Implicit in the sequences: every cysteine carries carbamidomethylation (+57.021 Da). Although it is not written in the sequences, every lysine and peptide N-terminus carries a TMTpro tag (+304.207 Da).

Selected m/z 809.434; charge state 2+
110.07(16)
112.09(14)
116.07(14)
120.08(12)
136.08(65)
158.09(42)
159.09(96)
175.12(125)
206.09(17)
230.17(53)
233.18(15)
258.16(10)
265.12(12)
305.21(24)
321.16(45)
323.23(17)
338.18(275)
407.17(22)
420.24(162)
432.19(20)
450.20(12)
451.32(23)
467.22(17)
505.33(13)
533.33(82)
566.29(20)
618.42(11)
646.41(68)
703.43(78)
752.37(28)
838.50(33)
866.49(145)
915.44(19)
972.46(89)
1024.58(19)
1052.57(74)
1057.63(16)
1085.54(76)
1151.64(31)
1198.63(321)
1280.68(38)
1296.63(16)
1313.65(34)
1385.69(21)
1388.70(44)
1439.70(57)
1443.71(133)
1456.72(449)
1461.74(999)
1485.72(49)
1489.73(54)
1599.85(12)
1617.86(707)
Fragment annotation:
y1: 175.12
y2: 338.18
y3: 467.22
y4: 566.29
y5: 752.37
y6: 915.44
y7: 972.46
y8: 1085.54
y9: 1198.63
b1: 420.24
b2: 533.33
b3: 646.41
b4: 703.43
b5: 866.49
b6: 1052.57
b7: 1151.64
b8: 1280.68
y1-NH3: 158.09
y2-NH3: 321.16
y3-NH3: 450.20
a2: 505.33
a3: 618.42
a5: 838.50
a6: 1024.58
prec: 1617.86
int. GYW: 407.17
imm. R-NH3: 112.09
imm. Y: 136.08
imm. W: 159.09
tag ion: 305.21
Ranked matches:
#1 DIIGYWVEYR (prob. 0.99)
Mods: only the fixed ones; Intensity explained: 57%; Source protein: Titin (TTN, A0A9F5I8Y1); Taxon: Python bivittatus; Precursor neutral mass: 1616.853 Da; Residues the ladder does not order: none

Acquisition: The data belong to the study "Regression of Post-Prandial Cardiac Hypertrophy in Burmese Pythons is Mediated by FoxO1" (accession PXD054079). Origin (species): Python bivittatus. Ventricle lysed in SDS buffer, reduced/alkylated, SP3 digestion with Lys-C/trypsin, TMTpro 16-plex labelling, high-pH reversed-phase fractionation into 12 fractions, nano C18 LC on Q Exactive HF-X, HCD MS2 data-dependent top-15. Protease: trypsin. Measurements were performed with Q Exactive HF-X as the instrument. Multiply charged fragments may be listed at their singly charged m/z, since the data were charge-deconvoluted.